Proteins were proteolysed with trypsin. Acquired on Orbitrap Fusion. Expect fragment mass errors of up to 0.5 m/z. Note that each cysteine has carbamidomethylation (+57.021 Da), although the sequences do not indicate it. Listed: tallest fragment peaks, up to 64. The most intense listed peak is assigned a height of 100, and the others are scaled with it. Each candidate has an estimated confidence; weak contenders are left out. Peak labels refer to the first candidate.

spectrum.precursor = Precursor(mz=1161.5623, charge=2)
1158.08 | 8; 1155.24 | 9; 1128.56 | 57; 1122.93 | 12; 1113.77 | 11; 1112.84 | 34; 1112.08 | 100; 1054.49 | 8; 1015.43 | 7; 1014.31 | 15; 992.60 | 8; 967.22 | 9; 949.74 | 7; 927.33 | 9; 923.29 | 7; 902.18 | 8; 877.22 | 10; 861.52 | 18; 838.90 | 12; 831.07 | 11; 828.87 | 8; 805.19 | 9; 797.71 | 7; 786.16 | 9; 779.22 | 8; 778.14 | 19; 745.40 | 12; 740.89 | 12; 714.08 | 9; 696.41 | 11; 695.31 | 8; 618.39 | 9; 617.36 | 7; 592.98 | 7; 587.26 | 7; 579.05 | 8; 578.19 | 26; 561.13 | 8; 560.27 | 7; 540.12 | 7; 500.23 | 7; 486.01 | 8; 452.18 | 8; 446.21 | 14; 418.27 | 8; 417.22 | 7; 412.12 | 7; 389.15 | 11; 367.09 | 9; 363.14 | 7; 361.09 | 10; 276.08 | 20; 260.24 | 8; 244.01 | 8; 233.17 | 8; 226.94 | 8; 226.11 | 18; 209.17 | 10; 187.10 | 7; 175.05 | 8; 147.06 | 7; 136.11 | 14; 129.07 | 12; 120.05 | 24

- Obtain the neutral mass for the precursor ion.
  In daltons, 2321.110, from (m/z − 1.00728) × 2.

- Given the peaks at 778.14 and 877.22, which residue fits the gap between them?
  The peaks are 99.08 apart, matching valine (V) with residue mass 99.07.

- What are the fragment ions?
  147.06 → y(1)
367.09 → y(3)
578.19 → y(5)
778.14 → y(7)
877.22 → y(8)
1014.31 → y(9)
129.07 → b(2)
276.08 → b(3)
389.15 → b(4)
187.10 → y(2)-NH3
560.27 → y(5)-H2O
561.13 → y(5)-NH3
486.01 → b(5)-H2O
361.09 → a(4)
120.05 → immonium F
136.11 → immonium Y
579.05 → y(5) 13C
779.22 → y(7) 13C
1015.43 → y(9) 13C

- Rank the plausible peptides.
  {"GAFIDQSQSFNIHVAEPNYGK": "very strong, 99%"}

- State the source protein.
  Ribonucleoside-diphosphate reductase large subunit (RnrL, P48591, Drosophila melanogaster), residues 710 to 730.